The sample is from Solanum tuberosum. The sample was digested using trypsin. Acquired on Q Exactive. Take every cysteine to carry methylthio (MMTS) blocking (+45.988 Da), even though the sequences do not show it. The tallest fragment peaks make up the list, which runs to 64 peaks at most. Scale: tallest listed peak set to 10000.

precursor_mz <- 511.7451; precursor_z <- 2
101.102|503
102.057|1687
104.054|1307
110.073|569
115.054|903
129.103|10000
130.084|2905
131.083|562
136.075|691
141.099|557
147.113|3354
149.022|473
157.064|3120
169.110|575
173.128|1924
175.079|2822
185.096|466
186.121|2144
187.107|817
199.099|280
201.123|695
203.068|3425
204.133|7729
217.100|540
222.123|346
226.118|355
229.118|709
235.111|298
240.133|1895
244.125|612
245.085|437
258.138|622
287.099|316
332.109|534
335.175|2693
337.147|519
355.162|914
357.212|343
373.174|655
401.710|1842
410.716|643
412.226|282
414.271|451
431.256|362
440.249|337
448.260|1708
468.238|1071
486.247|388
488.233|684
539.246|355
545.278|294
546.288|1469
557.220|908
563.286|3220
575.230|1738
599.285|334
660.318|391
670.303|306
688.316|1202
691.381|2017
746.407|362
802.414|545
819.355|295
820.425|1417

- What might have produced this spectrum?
  1) SDEKDLMGK [very high]

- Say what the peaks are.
  129.103 y1-H2O+ | 204.133 y2+ | 203.068 b2+ | 147.113 y1+ | 563.286 y5+ | 130.084 y1-NH3+ | 335.175 y3+ | 691.381 y6+ | 401.710 y7-H2O++ | 575.230 b5+ | 448.260 y4+ | 820.425 y7+ | 104.054 imm M | 688.316 b6+ | 355.162 internal DEK-H2O | 557.220 b5-H2O+ | 187.107 y2-NH3+ | 229.118 internal DL | 201.123 internal DL-CO | 373.174 internal DEK | 410.716 y7++ | 802.414 y7-H2O+ | 332.109 b3+ | 660.318 a6+ | 357.212 internal KDL | 670.303 b6-H2O+ | 819.355 b7+ | 545.278 y5-H2O+

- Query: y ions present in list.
  y1, y2, y3, y4, y5, y6 and y7.

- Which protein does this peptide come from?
  Tr-type G domain-containing protein (KY290_033912, A0ABQ7U3L4), residues 307 to 315.

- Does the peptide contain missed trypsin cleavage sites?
  Missed cleavage count: 1; located after K4.